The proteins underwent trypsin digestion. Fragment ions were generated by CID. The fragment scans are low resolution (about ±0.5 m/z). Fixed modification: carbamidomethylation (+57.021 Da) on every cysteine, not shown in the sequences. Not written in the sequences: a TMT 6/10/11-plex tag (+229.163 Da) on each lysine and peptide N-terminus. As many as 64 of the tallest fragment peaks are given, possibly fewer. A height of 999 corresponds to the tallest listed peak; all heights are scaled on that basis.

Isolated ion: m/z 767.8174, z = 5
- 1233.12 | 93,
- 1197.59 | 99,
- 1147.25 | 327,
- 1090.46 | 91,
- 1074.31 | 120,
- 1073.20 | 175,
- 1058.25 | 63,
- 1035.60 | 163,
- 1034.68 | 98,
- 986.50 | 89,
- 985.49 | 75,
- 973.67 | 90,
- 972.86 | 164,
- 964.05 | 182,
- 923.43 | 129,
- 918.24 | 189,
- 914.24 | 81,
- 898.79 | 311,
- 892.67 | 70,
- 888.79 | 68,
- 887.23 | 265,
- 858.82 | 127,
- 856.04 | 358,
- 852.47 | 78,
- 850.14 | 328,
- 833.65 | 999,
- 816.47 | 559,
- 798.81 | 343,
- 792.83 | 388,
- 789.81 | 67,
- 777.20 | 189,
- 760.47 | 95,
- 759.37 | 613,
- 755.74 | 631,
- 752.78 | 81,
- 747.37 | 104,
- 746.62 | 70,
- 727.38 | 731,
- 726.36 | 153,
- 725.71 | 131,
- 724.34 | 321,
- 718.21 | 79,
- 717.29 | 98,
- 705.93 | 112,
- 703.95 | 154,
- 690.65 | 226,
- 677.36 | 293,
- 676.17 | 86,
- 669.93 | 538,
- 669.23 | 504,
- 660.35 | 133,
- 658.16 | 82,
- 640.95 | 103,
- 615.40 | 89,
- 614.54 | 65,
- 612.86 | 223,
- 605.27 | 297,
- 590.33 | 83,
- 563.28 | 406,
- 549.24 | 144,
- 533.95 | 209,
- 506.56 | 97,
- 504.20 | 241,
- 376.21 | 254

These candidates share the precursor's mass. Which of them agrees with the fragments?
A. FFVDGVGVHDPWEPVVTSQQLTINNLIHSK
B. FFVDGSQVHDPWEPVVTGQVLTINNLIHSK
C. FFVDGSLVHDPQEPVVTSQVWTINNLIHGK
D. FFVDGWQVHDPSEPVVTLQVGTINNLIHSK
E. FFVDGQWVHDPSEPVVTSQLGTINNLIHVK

E.

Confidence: almost certain
Explained peaks:
833.65: y13 2+
792.83: y20 3+
376.21: y1
533.95: y7 2+
923.43: b6
640.95: y9 2+
590.33: y8 2+
985.49: b15 2+
789.81: y12 2+